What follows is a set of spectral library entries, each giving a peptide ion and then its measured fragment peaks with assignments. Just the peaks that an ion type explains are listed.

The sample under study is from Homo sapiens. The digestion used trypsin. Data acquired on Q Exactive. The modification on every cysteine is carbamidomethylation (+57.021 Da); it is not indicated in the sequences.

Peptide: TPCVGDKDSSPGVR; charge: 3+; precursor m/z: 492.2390
(127.087 7) PG-CO internal
(133.044 46) imm. C(cam)
(155.082 16) PG internal
(158.093 8) y1-NH3+
(171.113 37) a2+
(175.120 39) y1+
(199.109 17) b2+
(214.635 32) y4++
(230.097 25) PC-CO internal
(232.112 68) CV-CO internal
(244.130 8) DK internal
(258.092 42) PC internal
(260.107 12) CV internal
(331.210 23) y3+
(357.160 9) PCV internal
(411.237 24) y4-NH3+
(416.179 9) GDKD internal
(423.229 11) y8++
(428.263 100) y4+
(432.156 7) CVGD internal
(458.556 9) y13+++
(509.254 13) y10++
(515.296 25) y5+
(529.210 11) PCVGD internal
(558.788 16) y11++
(602.328 66) y6+
(638.804 22) y12++
(687.331 7) y13++
(717.355 49) y7+
(845.452 12) y8+
(1017.499 25) y10+
P(correct): 0.99